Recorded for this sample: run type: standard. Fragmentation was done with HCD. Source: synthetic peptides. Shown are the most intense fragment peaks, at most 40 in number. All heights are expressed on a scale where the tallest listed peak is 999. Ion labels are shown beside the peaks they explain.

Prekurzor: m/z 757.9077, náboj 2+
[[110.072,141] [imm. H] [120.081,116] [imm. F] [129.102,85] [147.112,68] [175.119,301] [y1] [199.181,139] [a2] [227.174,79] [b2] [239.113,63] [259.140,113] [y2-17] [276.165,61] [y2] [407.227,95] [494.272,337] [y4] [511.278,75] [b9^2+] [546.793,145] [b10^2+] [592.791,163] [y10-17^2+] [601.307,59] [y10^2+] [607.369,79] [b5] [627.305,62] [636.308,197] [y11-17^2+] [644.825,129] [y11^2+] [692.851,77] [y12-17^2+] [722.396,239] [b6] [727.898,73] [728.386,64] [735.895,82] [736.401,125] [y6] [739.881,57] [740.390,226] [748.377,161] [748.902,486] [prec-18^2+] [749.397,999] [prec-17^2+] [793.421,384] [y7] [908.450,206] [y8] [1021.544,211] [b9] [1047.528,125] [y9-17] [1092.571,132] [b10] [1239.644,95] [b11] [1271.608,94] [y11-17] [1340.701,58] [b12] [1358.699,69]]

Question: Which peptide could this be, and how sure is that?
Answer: LLSHRDGLEAFTR
Conf.: 99%
Alternative assignments: nothing close

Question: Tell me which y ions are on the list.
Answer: y1, y2, y4, y6, y7, y8, y10 and y11.

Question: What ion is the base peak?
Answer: m/z 749.397 is identified as prec-17^2+, representing the whole peptide after loss of ammonia.

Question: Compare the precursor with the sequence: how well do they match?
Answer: Theoretical m/z 757.9073; mass error +0.5 ppm.

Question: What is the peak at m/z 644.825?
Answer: Assignment for m/z 644.825: y11^2+, i.e. the last 11 residues (SHRDGLEAFTR), charge 2+.